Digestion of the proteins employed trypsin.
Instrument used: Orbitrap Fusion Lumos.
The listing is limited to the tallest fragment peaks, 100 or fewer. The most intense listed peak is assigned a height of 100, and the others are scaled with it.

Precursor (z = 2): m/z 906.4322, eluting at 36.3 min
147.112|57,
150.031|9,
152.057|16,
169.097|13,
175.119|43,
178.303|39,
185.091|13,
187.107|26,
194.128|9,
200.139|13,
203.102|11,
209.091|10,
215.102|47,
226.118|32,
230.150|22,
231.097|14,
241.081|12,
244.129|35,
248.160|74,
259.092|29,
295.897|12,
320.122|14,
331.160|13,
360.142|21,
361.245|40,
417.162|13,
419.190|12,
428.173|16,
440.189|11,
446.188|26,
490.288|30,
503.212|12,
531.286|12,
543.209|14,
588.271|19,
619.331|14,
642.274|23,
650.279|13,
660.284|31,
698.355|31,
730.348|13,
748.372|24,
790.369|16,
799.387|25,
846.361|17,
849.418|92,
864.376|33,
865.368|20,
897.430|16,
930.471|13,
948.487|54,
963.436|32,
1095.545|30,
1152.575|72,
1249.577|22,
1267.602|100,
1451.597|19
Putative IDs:
1. VDSDKDGFVTEEELTK (0.99)
Calculated mass: 1810.8473 Da
Mass error: +1.4 ppm
Share of listed intensity explained: 79%
Cleavages seen: 13 of 15
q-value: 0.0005
Residues the ladder does not order: V1-D2, S3-D4
Identified fragments: 147.112 [y1+], 187.107 [a2+], 203.102 [int TE-CO], 215.102 [b2+], 230.150 [y2-H2O+], 231.097 [int TE], 241.081 [int EE-H2O], 244.129 [int DK], 248.160 [y2+], 259.092 [int EE], 320.122 [int DGF], 331.160 [int SDK], 360.142 [int TEE], 361.245 [y3+], 417.162 [b4+], 419.190 [int DGFV], 446.188 [int DSDK], 490.288 [y4+], 588.271 [b11-H2O++], 619.331 [y5+], 642.274 [b6-H2O+], 660.284 [b6+], 698.355 [y12++], 748.372 [y6+], 790.369 [y14-H2O++], 799.387 [y14++], 846.361 [b8-H2O+], 849.418 [y7+], 864.376 [b8+], 897.430 [parent-H2O++], 930.471 [y8-H2O+], 948.487 [y8+], 963.436 [b9+], 1095.545 [y9+], 1152.575 [y10+], 1249.577 [y11-H2O+], 1267.602 [y11+], 1451.597 [b13+]